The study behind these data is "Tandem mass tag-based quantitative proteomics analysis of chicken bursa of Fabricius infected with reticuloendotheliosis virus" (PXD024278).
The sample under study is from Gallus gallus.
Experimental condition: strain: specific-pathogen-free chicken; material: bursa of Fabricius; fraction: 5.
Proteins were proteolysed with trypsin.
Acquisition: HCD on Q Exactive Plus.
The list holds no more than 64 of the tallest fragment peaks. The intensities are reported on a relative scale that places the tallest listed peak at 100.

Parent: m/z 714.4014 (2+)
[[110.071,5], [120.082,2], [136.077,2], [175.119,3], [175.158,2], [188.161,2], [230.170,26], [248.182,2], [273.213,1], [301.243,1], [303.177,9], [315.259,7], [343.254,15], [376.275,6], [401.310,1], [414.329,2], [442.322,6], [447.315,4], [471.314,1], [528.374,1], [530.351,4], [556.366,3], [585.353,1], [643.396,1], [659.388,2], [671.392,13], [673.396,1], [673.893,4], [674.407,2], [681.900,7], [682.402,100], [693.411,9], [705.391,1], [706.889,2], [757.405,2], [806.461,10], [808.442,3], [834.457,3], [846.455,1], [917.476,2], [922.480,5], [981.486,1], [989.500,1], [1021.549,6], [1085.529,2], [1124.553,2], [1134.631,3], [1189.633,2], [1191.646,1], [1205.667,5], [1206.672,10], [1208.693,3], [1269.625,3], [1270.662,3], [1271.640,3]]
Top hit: [TMT6plex]-LVNDYM[Oxidation]AK[TMT6plex]
Probability: 99%
Competing matches: n/a
Modifications: a TMT 6/10/11-plex tag on the N-terminus, oxidation on M6 and a TMT 6/10/11-plex tag on K8 | Chemical formula: C58[13C]8H108N12[15N]2O18S | Precursor mass error: -0.9 ppm | Share of listed intensity explained: 72% | Backbone bonds with an ion: 7 of 7 | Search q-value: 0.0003 | Precursor neutral mass: 1426.788 Da | Order not shown by the fragments: none
Fragment annotation:
136.08  immonium Y
230.17  whole tag
315.26  a1
343.25  b1
376.28  y1
414.33  a2
442.32  b2
447.32  y2
528.37  a3
530.35  y3-CH4SO
556.37  b3
643.40  a4
671.39  b4
682.40  precursor-CH4SO++
693.41  y4-CH4SO
705.39  precursor-H2O++
757.41  y4
806.46  a5
808.44  y5-CH4SO
834.46  b5
922.48  y6-CH4SO
981.49  b6
1021.55  y7-CH4SO